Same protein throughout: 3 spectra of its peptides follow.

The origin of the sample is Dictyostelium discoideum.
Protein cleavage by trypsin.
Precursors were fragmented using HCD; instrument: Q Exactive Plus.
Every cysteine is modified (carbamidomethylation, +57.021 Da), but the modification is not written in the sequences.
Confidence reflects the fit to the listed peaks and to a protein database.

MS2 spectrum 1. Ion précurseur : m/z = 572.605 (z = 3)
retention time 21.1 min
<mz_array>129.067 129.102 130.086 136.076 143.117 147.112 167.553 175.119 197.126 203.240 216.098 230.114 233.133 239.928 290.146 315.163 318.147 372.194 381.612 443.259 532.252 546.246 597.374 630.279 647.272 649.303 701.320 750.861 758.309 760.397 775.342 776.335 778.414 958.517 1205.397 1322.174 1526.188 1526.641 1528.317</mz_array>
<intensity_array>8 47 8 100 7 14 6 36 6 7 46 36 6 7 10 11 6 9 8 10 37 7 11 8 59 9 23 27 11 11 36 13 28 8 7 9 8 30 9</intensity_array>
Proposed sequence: KSQVFSTYQDNQDR
Probability correct: 99%
Lower-ranked matches: nothing close
Marked peaks: y1+ 175.119, y2+ 290.146, y4+ 532.252, y5+ 647.272, y6+ 775.342, b4+ 443.259, b7+ 778.414, y6-NH3+ 758.309, b7-H2O+ 760.397, int. SQ 216.098, imm Y 136.076

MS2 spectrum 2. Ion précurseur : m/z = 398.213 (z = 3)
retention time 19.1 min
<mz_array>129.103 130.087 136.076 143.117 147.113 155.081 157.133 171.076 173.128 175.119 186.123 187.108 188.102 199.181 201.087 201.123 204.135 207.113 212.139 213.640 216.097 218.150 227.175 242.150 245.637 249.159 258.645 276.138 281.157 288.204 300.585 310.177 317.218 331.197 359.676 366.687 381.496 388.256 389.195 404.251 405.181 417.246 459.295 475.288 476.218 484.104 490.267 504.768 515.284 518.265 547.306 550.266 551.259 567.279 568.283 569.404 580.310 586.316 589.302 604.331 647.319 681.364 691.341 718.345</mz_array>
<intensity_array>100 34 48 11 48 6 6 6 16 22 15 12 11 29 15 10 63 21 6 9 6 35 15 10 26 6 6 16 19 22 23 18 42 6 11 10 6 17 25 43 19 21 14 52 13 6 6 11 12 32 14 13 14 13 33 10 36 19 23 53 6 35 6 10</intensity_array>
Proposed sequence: M(ox)KEIAEASLGK
Probability correct: 99%
Lower-ranked matches: nothing close
Marked peaks: y1+ 147.113, y2+ 204.135, y3+ 317.218, y4+ 404.251, y5+ 475.288, y6+ 604.331, b2+ 276.138, b3+ 405.181, b4+ 518.265, b5+ 589.302, b6+ 718.345, b6++ 359.676, y1-H2O+ 129.103, y1-NH3+ 130.087, y2-H2O+ 186.123, y2-NH3+ 187.108, y6-H2O+ 586.316, b2-CH4SO+ 212.139, a4+ 490.267

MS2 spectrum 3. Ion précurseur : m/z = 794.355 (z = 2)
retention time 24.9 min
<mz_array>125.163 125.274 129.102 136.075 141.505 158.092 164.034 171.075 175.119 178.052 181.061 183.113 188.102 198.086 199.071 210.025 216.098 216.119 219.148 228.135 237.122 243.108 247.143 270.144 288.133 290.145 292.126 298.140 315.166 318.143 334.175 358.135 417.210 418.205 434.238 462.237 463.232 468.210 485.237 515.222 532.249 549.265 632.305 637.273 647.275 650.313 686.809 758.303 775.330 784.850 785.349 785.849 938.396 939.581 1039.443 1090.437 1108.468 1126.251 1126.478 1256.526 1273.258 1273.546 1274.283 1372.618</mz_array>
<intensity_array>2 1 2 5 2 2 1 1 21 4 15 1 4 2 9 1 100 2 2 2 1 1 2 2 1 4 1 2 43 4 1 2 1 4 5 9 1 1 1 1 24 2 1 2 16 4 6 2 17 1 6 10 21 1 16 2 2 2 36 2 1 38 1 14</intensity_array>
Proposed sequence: SQVFSTYQDNQDR
Probability correct: 99%
Lower-ranked matches: nothing close
Marked peaks: y1+ 175.119, y2+ 290.145, y3+ 418.205, y4+ 532.249, y5+ 647.275, y6+ 775.330, y7+ 938.396, y8+ 1039.443, y9+ 1126.478, y10+ 1273.546, y10++ 637.273, y11+ 1372.618, y11++ 686.809, b2+ 216.098, b3+ 315.166, b4+ 462.237, b5+ 549.265, b6+ 650.313, y1-NH3+ 158.092, y4-NH3+ 515.222, y6-NH3+ 758.303, y9-H2O+ 1108.468, y10-NH3+ 1256.526, b2-H2O+ 198.086, b2-NH3+ 199.071, b3-NH3+ 298.140, b6-H2O+ 632.305, a2+ 188.102, a4+ 434.238, prec-H2O++ 785.349, prec-NH3++ 785.849, int. VF-CO 219.148, int. QV 228.135, int. NQ 243.108, int. VF 247.143, int. VFS 334.175, int. QDN 358.135, imm Y 136.075

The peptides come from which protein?
Luminal-binding protein 2 (bip2, Q8T869).

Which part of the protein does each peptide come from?
MKEIAEASLGK (155-165), KSQVFSTYQDNQDR (450-463), SQVFSTYQDNQDR (451-463).

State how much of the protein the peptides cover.
Of 658 residues, they cover 25 (4%).